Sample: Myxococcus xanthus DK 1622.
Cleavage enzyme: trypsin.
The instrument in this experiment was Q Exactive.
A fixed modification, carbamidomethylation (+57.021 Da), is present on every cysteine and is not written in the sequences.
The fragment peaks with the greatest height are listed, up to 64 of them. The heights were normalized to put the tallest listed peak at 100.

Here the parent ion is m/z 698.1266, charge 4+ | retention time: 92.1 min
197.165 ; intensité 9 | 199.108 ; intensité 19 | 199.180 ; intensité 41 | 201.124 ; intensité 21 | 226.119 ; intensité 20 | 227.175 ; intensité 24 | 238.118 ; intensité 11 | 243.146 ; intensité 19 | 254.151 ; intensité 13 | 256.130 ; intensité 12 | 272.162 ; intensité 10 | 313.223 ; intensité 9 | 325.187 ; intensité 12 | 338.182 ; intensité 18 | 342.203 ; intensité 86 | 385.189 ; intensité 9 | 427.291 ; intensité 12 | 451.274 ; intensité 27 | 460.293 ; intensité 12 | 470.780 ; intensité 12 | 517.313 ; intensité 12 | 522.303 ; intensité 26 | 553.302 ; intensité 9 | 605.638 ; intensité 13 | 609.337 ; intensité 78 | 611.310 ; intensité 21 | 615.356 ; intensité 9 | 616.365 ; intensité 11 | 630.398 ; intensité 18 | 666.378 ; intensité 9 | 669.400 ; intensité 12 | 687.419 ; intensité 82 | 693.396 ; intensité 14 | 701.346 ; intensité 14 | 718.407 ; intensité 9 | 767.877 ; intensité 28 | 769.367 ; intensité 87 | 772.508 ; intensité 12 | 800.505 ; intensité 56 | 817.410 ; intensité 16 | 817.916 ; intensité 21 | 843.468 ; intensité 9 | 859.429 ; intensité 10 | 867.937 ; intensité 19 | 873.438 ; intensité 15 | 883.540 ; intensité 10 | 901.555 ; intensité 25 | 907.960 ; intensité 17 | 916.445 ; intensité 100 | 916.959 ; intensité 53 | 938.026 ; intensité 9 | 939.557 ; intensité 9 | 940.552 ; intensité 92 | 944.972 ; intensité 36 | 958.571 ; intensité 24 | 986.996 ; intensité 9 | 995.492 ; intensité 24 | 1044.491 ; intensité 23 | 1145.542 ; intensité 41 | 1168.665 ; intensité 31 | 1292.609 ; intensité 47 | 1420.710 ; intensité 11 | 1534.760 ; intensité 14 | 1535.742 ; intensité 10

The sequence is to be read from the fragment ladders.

The precursor is at m/z 698.1266, its charge is 4+, and its neutral mass is 2788.477 Da.

With water plus a proton (19.018) as the starting point, the y ladder from the C-terminus reads:
y2 338.182: +319.164 = maybe R + Y; order not shown
y4 522.303: +184.121 = maybe A + L/I; order not shown
y5 609.337: +87.034 = S
y6 769.367: +160.030 = C(+57.02)
y7 916.445: +147.078 = F
y8 1044.491: +128.046 = Q
y9 1145.542: +101.051 = T
y10 1292.609: +147.067 = F
y11 1420.710: +128.101 = K
y12 1534.760: +114.050 = N
Spacing between the final y ion and MH+: 1254.72 = a gap (residues unknown)

b series, N-terminal end first, starting from the mass of a proton (1.007):
b ion 313.223: +312.216 = maybe R + R
b ion 460.293: +147.070 = F
b ion 517.313: +57.020 = G
b ion 630.398: +113.085 = L/I
b ion 687.419: +57.021 = G
b ion 800.505: +113.086 = L/I
b ion 901.555: +101.050 = T
b ion 958.571: +57.016 = G

The complement of y 1534.760 lies 297.16 from b 958.571: a gap (residues unknown)

The steps fix <312.216>FGLGLTG<297.16>NKFTQFCS<184.121><319.164>, where a mass stands for residues that they leave open. Leu and Ile weigh the same, so both are written L.

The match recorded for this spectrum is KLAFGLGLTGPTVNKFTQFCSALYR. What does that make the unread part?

KLA weighs 312.216, for the gap of 312.216.
PTV weighs 297.169, for the gap of 297.16.
AL weighs 184.121, for the gap of 184.121.
YR weighs 319.164, for the gap of 319.164.
Calculated mass 2788.473 Da; observed 2788.477 Da.

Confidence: 99%
Fragment assignments: 199.108: int. PT, 201.124: int. TV, 238.118: int. TGP-H2O, 243.146: int. NK, 254.151: int. GLT-H2O, 256.130: int. TGP, 272.162: int. GLT, 313.223: b3, 338.182: y2, 385.189: y6^2, 460.293: b4, 470.780: b10-H2O^2, 517.313: b5, 522.303: y4, 609.337: y5, 611.310: y15^3, 630.398: b6, 687.419: b7, 767.877: y12^2, 769.367: y6, 772.508: a8, 800.505: b8, 817.410: y13^2, 817.916: y13^2 iso1, 859.429: y14-NH3^2, 867.937: y14^2, 883.540: b9-H2O, 901.555: b9, 907.960: y15-NH3^2, 916.445: y7, 940.552: b10-H2O, 944.972: y16^2, 958.571: b10, 986.996: y17-NH3^2, 995.492: y17^2, 1044.491: y8, 1145.542: y9, 1292.609: y10, 1420.710: y11, 1534.760: y12